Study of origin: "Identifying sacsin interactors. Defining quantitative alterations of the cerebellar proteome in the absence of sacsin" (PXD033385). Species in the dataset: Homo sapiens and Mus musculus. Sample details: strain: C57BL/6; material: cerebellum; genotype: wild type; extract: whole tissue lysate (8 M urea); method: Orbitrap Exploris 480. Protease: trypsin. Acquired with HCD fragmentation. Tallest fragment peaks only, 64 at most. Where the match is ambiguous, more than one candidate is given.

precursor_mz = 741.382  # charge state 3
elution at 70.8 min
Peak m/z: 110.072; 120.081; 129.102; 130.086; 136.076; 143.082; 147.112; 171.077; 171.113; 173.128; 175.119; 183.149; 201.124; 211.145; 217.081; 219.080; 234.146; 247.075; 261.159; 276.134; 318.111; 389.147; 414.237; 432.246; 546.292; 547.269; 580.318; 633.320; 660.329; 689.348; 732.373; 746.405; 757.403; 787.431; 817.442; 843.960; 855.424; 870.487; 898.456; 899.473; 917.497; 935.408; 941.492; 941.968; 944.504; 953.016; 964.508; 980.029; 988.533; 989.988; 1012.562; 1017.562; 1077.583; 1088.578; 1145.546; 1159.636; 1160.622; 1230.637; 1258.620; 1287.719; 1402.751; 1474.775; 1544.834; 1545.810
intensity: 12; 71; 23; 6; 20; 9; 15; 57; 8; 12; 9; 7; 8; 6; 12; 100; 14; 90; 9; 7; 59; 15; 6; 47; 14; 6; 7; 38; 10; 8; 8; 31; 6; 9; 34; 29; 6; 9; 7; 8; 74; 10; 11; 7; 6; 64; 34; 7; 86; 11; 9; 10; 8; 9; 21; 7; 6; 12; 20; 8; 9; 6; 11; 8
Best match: DMAAFNERPIIFALSNPTSK - very high, 99%
Mods: none
Molecular formula: C99H156N26O30S
Calculated mass: 2221.1201 Da
Intensity explained: 76%
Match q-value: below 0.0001
Order not fixed by the main ion series: D1-M2, N6-R8, P9-I10, P17-T18
Fragment annotation:
y1 147.112
y2 234.146
y4 432.246
y5 546.292
y6 633.320
y7 746.405
y8 817.442
y9 964.508
y10 1077.583
y12 1287.719
y15++ 843.960
y16++ 917.497
y17++ 953.016
y18++ 988.533
b2 247.075
b3 318.111
b4 389.147
b8 935.408
b10 1145.546
b11 1258.620
y1-H2O 129.102
y1-NH3 130.086
y4-H2O 414.237
y17-NH3++ 944.504
y18-NH3++ 980.029
a2 219.080
a11 1230.637
AA internal 143.082
LS-CO internal 173.128
PI-CO internal 183.149
LS internal 201.124
PI internal 211.145
IF internal 261.159
imm F 120.081